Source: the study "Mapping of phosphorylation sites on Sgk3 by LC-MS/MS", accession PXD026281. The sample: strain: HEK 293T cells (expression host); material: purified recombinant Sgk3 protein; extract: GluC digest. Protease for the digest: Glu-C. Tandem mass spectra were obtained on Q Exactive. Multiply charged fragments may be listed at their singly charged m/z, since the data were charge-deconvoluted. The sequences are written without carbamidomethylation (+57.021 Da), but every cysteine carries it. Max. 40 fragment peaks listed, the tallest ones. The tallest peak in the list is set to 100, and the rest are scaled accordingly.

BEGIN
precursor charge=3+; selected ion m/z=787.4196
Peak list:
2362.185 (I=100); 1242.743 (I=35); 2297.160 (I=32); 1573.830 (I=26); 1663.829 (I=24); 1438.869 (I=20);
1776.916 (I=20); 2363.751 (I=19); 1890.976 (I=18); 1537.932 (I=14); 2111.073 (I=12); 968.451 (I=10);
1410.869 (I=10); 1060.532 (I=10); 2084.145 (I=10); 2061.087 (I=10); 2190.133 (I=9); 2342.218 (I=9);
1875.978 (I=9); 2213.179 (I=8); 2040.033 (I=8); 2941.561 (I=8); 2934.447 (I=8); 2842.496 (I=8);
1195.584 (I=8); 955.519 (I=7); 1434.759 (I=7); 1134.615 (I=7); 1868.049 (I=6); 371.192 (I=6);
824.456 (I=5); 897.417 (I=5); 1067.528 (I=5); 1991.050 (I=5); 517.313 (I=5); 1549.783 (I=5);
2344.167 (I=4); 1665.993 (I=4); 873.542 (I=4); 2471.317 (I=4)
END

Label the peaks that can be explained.
- y7, 897.417
- y8 +A, 968.451
- y9 +V, 1067.528
- y11 +GA, 1195.584
- y16, 1776.916
- y17 +N, 1890.976
- y19 +AV, 2061.087
- y20 +E, 2190.133
- b4, 371.192
- b9, 955.519
- b20, 2084.145
- b21 +E, 2213.179

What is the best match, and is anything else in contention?
GLEAVNKDKPLGAVALKSYEEE (high, 99%)

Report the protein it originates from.
Maltose/maltodextrin-binding periplasmic protein (malE, P0AEX9, Escherichia coli), residues 315 to 336.

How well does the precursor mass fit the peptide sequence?
With a calculated m/z of 787.4163, the error comes to +4.2 ppm.

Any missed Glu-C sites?
Missed cleavage count: 3; located after E3, E20 and E21.

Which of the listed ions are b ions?
b4, b9, b20 and b21.